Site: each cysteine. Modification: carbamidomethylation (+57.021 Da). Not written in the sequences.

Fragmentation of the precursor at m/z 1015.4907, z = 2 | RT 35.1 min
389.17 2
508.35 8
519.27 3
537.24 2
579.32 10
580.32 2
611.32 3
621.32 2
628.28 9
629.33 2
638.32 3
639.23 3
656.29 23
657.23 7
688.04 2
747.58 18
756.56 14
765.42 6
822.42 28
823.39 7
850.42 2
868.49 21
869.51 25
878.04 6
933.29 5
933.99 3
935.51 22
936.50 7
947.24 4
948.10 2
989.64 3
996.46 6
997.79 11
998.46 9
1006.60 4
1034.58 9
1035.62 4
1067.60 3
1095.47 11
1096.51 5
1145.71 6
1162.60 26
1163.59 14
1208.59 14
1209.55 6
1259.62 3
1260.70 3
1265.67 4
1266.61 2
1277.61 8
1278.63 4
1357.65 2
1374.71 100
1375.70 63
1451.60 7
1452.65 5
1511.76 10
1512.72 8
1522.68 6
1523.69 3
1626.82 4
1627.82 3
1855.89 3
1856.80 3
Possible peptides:
- FQQDHPDQVLGWAGYLR, strong, 90%
Elemental formula: C93H132N26O26
Calculated mass: 2028.9806 Da
Error: -6.8 ppm
Matched intensity: 87%
Bonds covered: 13 of 16
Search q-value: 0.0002
Neutral mass: 2028.967 Da
Fragment annotation: 508.35 (y4); 579.32 (y5); 765.42 (y6); 822.42 (y7); 935.51 (y8); 1034.58 (y9); 1162.60 (y10); 1277.61 (y11); 1374.71 (y12); 688.04 (y12^2+); 1511.76 (y13); 756.56 (y13^2+); 1626.82 (y14); 878.04 (y15^2+); 519.27 (b4); 656.29 (b5); 868.49 (b7); 996.46 (b8); 1095.47 (b9); 1208.59 (b10); 1265.67 (b11); 1451.60 (b12); 1522.68 (b13); 1855.89 (b16); 1145.71 (y10-NH3); 1259.62 (y11-H2O); 1260.70 (y11-NH3); 1357.65 (y12-NH3); 747.58 (y13-H2O^2+); 638.32 (b5-H2O); 850.42 (b7-H2O); 628.28 (a5); 1006.60 (precursor-H2O^2+); 580.32 (y5 M+1); 657.23 (b5 M+1); 823.39 (y7 M+1); 936.50 (y8 M+1); 1035.62 (y9 M+1); 1096.51 (b9 M+1); 1163.59 (y10 M+1); 1209.55 (b10 M+1); 1266.61 (b11 M+1); 1278.63 (y11 M+1); 1375.70 (y12 M+1); 1452.65 (b12 M+1); 1512.72 (y13 M+1); 1523.69 (b13 M+1); 1627.82 (y14 M+1); 1856.80 (b16 M+1)

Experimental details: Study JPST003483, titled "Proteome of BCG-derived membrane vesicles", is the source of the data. Species of origin: Mycobacterium tuberculosis variant bovis BCG. Sample conditions: strain: BCG; material: membrane vesicles; extract: SDS-PAGE in-gel tryptic digest. Protein cleavage by trypsin. Instrument for these spectra: LTQ Orbitrap Velos Pro. Low-resolution MS/MS; allow 0.5 m/z on fragment masses.